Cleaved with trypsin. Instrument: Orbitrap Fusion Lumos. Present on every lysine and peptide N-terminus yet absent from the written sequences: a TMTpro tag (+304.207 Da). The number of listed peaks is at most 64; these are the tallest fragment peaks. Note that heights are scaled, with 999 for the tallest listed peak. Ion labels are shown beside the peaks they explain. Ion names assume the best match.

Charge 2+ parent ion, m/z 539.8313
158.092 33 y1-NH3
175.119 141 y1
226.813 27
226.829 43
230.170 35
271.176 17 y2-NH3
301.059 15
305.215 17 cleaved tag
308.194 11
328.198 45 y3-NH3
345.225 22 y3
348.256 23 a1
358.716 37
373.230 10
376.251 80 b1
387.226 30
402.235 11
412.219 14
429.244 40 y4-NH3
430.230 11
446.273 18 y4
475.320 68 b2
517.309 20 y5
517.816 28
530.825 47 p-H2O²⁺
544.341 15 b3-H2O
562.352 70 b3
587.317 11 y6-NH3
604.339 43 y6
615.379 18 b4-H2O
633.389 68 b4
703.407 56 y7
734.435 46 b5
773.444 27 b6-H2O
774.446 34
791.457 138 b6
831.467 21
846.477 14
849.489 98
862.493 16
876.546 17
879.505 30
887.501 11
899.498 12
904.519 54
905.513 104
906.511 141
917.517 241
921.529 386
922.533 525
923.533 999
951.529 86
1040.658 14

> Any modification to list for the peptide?
No, nothing to report.

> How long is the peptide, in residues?
Residue count: 8.

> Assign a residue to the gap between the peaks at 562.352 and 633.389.
The gap amounts to 71.037; the matching residue is alanine (A) at residue mass 71.037.

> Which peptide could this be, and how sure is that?
- AVSATGLR - almost certain

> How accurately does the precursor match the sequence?
Error +1.2 ppm vs. calculated m/z 539.8306.

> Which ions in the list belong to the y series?
y1, y3, y4, y5, y6 and y7.